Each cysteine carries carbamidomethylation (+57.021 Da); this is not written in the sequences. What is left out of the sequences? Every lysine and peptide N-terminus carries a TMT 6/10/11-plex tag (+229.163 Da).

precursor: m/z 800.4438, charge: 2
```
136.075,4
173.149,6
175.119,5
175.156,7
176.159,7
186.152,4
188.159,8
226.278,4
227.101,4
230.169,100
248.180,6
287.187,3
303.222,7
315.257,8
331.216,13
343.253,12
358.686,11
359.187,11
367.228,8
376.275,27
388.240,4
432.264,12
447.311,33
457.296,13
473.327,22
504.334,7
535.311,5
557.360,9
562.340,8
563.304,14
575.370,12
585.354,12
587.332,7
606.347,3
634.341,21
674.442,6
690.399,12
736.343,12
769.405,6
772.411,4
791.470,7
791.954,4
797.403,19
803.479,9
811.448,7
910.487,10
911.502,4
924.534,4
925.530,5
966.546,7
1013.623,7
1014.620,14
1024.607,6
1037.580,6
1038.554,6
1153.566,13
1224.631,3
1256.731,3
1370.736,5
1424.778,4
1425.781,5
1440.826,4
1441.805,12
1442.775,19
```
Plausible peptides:
1. TTMAYIQDAK: 99%
Precursor error: -0.8 ppm; Cleavages seen: 9 of 9; From protein: Alpha-mannosidase 2 (MAN2A1, Q16706); Residues: 920-929
Annotated peaks: y1 +K 376.275 | y2 +A 447.311 | y3 +D 562.340 | y4 +Q 690.399 | y5 +I 803.479 | y6 +Y 966.546 | y7 +A 1037.580 | b1 +T 331.216 | b2 +T 432.264 | b3 +M 563.304 | b4 +A 634.341 | b5 +Y 797.403 | b6 +I 910.487 | b7 +Q 1038.554 | b8 +D 1153.566 | a1 303.222 | a3 535.311 | a4 606.347 | a5 769.405 | imm(Y) 136.075 | cleaved tag 230.169

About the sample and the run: Sample source (organism): Homo sapiens. Conditions of this sample: strain: SaOS-2; material: osteosarcoma cells; tmt mix: MST4 overexpression and empty vector control, three replicates each. Digestion: trypsin. Recorded with HCD fragmentation (instrument: Orbitrap Fusion).